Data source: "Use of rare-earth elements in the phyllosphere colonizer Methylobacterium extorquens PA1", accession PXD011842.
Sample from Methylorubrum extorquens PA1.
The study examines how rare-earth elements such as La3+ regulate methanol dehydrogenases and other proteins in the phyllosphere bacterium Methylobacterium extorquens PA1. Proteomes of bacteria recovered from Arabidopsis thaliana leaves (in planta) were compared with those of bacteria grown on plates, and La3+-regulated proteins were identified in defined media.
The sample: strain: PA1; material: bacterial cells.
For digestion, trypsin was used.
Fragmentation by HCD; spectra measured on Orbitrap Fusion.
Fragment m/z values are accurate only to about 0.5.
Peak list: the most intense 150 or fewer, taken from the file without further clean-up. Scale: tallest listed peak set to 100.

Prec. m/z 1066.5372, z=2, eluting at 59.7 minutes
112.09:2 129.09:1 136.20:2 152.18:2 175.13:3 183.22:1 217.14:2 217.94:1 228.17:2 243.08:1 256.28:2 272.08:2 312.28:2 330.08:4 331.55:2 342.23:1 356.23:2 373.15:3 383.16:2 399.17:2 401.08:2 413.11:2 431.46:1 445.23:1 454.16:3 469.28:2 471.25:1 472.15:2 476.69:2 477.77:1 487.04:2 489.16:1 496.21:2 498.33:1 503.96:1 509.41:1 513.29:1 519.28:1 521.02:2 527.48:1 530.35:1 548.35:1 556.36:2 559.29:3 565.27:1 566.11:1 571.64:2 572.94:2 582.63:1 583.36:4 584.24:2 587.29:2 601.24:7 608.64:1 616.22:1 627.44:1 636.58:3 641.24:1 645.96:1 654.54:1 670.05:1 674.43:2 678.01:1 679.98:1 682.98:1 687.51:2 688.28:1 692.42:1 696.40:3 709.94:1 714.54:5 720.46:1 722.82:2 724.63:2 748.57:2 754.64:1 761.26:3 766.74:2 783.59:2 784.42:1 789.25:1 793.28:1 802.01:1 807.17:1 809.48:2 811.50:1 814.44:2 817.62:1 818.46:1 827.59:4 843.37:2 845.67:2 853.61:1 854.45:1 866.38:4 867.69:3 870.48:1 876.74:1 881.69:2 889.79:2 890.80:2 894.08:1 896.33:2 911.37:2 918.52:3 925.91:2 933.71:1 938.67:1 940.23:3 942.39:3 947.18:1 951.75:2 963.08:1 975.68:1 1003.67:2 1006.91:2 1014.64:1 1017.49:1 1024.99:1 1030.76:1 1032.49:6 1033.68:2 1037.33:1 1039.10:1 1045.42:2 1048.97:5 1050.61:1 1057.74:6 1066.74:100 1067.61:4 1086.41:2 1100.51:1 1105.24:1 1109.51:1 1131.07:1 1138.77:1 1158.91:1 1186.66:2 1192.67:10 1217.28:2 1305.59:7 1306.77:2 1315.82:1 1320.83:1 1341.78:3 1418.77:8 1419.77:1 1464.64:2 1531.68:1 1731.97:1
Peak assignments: 175.13 = y_1 | 217.14 = b_2 | 312.28 = b_3-H2O | 330.08 = b_3 | 373.15 = a_4 | 383.16 = b_4-H2O | 401.08 = b_4 | 431.46 = y_3 | 454.16 = b_5-H2O | 472.15 = b_5 | 559.29 = y_4 | 583.36 = b_6-H2O | 584.24 = b_6-H2O isotope | 601.24 = b_6 | 696.40 = b_7-H2O | 714.54 = b_7 | 809.48 = b_8-H2O | 827.59 = b_8 | 866.38 = y_15++ | 918.52 = y_7 | 975.68 = y_8 | 1032.49 = y_9 | 1033.68 = y_9 isotope | 1057.74 = parent-H2O++ | 1100.51 = b_10 | 1192.67 = y_10 | 1305.59 = y_11 | 1306.77 = y_11 isotope | 1418.77 = y_12 | 1419.77 = y_12 isotope | 1531.68 = y_13 | 1731.97 = y_15
Plausible peptides: {"SEIAAELILC[Carbamidomethyl]GGTEEQKQR": 0.99}
Molecular formula: C88H150N26O33S
Theoretical neutral mass: 2131.0579 Da
Matched intensity: 28%
Cleavages seen: 14 of 18
Neutral mass: 2131.060 Da